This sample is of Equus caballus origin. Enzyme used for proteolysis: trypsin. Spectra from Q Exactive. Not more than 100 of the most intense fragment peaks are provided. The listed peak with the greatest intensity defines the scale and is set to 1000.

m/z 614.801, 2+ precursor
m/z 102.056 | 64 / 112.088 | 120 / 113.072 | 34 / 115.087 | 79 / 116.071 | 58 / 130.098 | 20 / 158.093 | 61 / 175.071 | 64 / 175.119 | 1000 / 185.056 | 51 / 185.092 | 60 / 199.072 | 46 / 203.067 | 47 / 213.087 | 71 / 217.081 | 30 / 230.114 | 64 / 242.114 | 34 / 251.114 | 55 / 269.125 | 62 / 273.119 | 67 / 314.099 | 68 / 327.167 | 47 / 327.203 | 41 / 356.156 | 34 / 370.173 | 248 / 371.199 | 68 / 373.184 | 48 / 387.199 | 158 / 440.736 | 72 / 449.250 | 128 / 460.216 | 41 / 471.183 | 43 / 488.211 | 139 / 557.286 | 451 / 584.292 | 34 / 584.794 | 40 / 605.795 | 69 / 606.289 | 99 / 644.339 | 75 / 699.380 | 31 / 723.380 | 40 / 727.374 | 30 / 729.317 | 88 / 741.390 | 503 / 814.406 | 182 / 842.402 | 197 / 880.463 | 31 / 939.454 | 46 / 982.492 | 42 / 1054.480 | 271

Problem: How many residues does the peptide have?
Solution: It contains 11 residues.

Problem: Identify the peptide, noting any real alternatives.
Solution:
* DSERPSGIPDR | 0.99

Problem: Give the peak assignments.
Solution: {"175.119": "y1 +R", "387.199": "y3 +PD", "644.339": "y6 +SGI", "741.390": "y7 +P", "371.199": "y7++", "449.250": "y8++ +R", "557.286": "y10++ +SE", "203.067": "b2 +DS", "488.211": "b4 +ER", "729.317": "b7 +PSG", "842.402": "b8 +I", "939.454": "b9 +P", "1054.480": "b10 +D", "158.093": "y1-NH3", "273.119": "y2-NH3", "370.173": "y3-NH3", "723.380": "y7-H2O", "880.463": "y8-NH3", "440.736": "y8-NH3++", "185.056": "b2-H2O", "314.099": "b3-H2O", "471.183": "b4-NH3", "356.156": "b7-H2O++", "175.071": "a2", "460.216": "a4", "814.406": "a8", "605.795": "precursor-H2O++", "606.289": "precursor-NH3++", "185.092": "internal PS", "199.072": "internal SE-H2O", "213.087": "internal PD", "217.081": "internal SE", "242.114": "internal PSG", "373.184": "internal SER", "102.056": "Imm-E", "112.088": "Imm-R-NH3"}

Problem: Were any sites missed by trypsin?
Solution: None present.